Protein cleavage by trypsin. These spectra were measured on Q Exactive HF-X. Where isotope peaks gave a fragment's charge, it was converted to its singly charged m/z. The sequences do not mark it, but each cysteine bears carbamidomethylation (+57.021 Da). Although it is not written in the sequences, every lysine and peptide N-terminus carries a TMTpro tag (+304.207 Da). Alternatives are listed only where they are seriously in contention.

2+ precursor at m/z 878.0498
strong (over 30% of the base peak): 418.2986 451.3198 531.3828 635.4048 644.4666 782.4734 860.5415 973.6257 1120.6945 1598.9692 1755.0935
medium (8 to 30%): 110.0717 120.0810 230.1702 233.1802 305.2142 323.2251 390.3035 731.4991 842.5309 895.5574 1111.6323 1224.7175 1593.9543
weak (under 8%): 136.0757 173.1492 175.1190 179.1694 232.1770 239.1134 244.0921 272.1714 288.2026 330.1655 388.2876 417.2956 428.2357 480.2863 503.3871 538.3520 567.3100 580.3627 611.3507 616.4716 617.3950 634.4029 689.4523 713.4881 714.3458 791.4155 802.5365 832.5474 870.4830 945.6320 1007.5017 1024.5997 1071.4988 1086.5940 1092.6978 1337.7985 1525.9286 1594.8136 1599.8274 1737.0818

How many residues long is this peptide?
Peptide length = 10 residues.

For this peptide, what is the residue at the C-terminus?
That is lysine (K).

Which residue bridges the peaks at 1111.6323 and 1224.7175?
Spacing 113.0852 -> leucine or isoleucine (L/I), residue mass 113.0841.

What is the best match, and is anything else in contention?
LLLSEIFPSK, 99%

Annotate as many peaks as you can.
m/z 120.0810: imm. F
m/z 305.2142: tag ion
m/z 330.1655: int(LSE)
m/z 390.3035: a1
m/z 418.2986: b1
m/z 451.3198: y1
m/z 503.3871: a2
m/z 531.3828: b2
m/z 538.3520: y2
m/z 616.4716: a3
m/z 617.3950: y3-18
m/z 635.4048: y3
m/z 644.4666: b3
m/z 713.4881: b4-18
m/z 731.4991: b4
m/z 782.4734: y4
m/z 832.5474: a5
m/z 842.5309: b5-18
m/z 860.5415: b5
m/z 895.5574: y5
m/z 945.6320: a6
m/z 973.6257: b6
m/z 1024.5997: y6
m/z 1092.6978: a7
m/z 1111.6323: y7
m/z 1120.6945: b7
m/z 1224.7175: y8
m/z 1337.7985: y9
m/z 1755.0935: parent